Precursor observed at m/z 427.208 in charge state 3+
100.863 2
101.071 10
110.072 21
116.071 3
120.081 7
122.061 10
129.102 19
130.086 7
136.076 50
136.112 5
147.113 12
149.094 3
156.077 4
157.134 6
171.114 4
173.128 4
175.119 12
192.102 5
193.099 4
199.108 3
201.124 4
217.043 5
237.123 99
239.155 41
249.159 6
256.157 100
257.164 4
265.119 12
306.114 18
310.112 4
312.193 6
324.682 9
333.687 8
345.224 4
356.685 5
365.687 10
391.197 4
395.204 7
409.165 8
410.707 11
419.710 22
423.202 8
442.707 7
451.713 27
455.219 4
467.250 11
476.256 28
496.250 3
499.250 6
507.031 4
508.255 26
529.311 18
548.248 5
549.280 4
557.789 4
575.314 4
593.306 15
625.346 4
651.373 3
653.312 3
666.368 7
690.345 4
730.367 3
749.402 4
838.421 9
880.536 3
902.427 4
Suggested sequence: TYLGDHTM(ox)AVR - 0.99
PTMs: oxidation on M8
Share of listed intensity explained: 51%
Bonds covered: 7 of 10
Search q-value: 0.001
From protein: Cytochrome c oxidase subunit 3 (COX3, P00420)
Measured neutral mass: 1278.602 Da
Specificity: one end was not made by the enzyme
Order not shown by the fragments: T1-Y2, T7-M8, A9-V10
Identified fragments: 110.072 [imm H], 136.076 [imm Y], 175.119 [y1], 237.123 [a2], 257.164 [y2-17], 265.119 [b2], 310.112 [GDH internal], 333.687 [y6-64^2], 345.224 [y3], 356.685 [y6-18^2], 365.687 [y6^2], 419.710 [y8-64^2], 423.202 [y7^2], 442.707 [y8-18^2], 451.713 [y8^2], 476.256 [y9-64^2], 499.250 [y9-18^2], 508.255 [y9^2], 529.311 [y5-64], 593.306 [y5], 666.368 [y6-64], 730.367 [y6], 838.421 [y8-64]

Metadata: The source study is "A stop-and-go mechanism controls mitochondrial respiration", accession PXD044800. Species of origin: Saccharomyces cerevisiae. The sample: material: mitochondria. Digestion was done with trypsin. Instrument of acquisition: Orbitrap Exploris 480.